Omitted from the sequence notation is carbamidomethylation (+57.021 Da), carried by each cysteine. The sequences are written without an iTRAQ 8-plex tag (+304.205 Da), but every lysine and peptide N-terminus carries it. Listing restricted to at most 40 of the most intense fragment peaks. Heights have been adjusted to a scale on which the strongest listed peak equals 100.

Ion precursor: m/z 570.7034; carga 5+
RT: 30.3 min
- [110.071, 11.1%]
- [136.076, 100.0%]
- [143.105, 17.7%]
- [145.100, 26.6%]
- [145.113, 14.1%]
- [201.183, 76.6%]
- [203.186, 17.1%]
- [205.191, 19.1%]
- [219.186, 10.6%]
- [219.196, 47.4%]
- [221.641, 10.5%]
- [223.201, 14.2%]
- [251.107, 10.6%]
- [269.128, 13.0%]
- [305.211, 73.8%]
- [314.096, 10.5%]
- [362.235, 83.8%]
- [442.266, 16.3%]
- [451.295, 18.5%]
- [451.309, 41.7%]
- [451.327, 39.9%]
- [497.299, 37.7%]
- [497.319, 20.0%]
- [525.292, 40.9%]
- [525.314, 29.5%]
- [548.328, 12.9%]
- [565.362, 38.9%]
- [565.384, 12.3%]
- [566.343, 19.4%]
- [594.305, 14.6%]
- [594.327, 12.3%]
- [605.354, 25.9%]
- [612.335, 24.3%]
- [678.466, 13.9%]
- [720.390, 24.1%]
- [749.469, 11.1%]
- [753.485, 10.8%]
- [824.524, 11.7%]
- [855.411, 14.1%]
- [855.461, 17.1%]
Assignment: GYSQDSYDGKDYIALNK [90%]
PTMs: only the fixed ones | Mass error: -7.2 ppm | Bonds covered: 7 of 16 | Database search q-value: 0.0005 | Protein match: MHC class I antigen (FLAI-H, A0A516V167) | Protein positions: 136-152 | Precursor neutral mass: 2848.481 Da
Labelled peaks:
136.076	Imm-Y
305.211	whole tag
362.235	b1
451.327	y1
497.299	a2
525.292	b2
548.328	y2-NH3
565.362	y2
594.327	b3-H2O
605.354	int. DGK
612.335	b3
749.469	y4
855.411	b5

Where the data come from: Source organism: Felis catus. Experimental condition: time: 7 days post-infection. Cleaved with trypsin. The instrument used was TripleTOF 5600.